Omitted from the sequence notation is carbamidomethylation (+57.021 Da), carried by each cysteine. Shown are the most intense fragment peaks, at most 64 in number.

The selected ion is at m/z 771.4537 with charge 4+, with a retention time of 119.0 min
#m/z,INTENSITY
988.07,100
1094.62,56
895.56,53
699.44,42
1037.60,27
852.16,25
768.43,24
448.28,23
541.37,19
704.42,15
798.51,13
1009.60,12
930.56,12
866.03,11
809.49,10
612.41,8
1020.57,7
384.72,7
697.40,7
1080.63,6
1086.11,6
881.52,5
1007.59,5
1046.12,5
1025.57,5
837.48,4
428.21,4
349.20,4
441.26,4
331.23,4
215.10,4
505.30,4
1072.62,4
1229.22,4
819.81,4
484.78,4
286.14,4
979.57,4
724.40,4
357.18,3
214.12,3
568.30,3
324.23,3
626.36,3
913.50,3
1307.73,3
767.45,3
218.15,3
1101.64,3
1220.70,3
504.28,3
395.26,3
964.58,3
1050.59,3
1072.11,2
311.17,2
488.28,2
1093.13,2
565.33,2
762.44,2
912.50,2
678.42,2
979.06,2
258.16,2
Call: TRPISAAAISGLLRPILEDVNPVSAPILAK
P(correct): 99%
Mods: none; Elemental formula: C139H240N38O40; Calculated mass: 3081.7914 Da; Share of listed intensity explained: 85%; Backbone bonds with an ion: 21 of 29
Fragment ions:
| m/z | ion |
|---|---|
| 214.12 | int VN |
| 215.10 | int DV |
| 218.15 | y2 |
| 258.16 | b2 |
| 311.17 | int VNP |
| 324.23 | int PIL |
| 331.23 | y3 |
| 349.20 | b7^2 |
| 384.72 | b8^2 |
| 395.26 | int APIL |
| 441.26 | b9^2 |
| 448.28 | y9^2 |
| 484.78 | b10^2 |
| 504.28 | b11-H2O^2 |
| 505.30 | y10^2 |
| 541.37 | y5 |
| 568.30 | int PILED |
| 612.41 | y6 |
| 626.36 | b6 |
| 697.40 | b7 |
| 699.44 | y7 |
| 704.42 | b14^2 |
| 762.44 | b22^3 |
| 768.43 | b8 |
| 798.51 | y8 |
| 809.49 | b16^2 |
| 819.81 | y24^3 |
| 866.03 | b17^2 |
| 881.52 | b9 |
| 895.56 | y9 |
| 930.56 | b18^2 |
| 979.06 | b19-H2O^2 |
| 979.57 | b29^3 |
| 988.07 | b19^2 |
| 1009.60 | y10 |
| 1025.57 | b11 |
| 1037.60 | b20^2 |
| 1086.11 | b21-NH3^2 |
| 1093.13 | y21-NH3^2 |
| 1094.62 | b21^2 |
| 1101.64 | y21^2 |
| 1220.70 | y24-NH3^2 |
| 1229.22 | y24^2 |

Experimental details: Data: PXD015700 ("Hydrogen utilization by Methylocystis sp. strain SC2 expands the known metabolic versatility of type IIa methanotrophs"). Species sampled: Methylocystis hydrogenophila. Digestion enzyme: trypsin. Mass spectrometer: Q Exactive.